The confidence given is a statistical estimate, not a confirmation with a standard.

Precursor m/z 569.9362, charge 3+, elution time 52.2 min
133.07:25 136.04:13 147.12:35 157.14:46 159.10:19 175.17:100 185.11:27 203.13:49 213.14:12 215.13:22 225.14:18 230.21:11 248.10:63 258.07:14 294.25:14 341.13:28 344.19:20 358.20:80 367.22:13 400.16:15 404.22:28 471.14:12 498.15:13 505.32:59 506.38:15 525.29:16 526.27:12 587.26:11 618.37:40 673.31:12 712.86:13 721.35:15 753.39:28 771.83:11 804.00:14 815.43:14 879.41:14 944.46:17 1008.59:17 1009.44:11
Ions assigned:
147.12 y1 +K
248.10 y2 +T
404.22 y4 +GV
505.32 y5 +T
618.37 y6 +I
879.41 y8 +NM[+15.9949]
1008.59 y9 +E
673.31 y12²⁺ +SHI
753.39 y13²⁺ +C[+57.0215]
804.00 y14²⁺ +T
203.13 b2 +TT
587.26 b5 +C[+57.0215]SH
294.25 b5²⁺
230.21 y2-H2O
185.11 b2-H2O
175.17 a2
506.38 y5 13C
1009.44 y9 13C
First choice: TTC[+57.0215]SHIENM[+15.9949]ITGVTK (confidence 99%)
Molecular formula: C69H118N20O26S2
Monoisotopic mass: 1706.7968 Da
Mass error: -5.8 ppm
Share of listed intensity explained: 55%
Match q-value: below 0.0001
Protein match: Large ribosomal subunit protein uL6 alpha-beta domain-containing protein (AB1Y20_003292, A0AB34JEE3)
Taxon: Prymnesium parvum
Neutral mass: 1706.787 Da
Residues whose order the peaks leave open: S4-H5, N8-M9, G12-V13

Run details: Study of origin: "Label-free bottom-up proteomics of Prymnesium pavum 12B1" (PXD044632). The origin of the sample is Prymnesium parvum. Sample details: strain: 12B1; material: lyophilized cell pellet; extract: tryptic peptides (urea/SDS lysate). Digest: trypsin. The instrument was Orbitrap Fusion, and the fragmentation method was HCD. Fragment masses are of low resolution, good to about 0.5 m/z.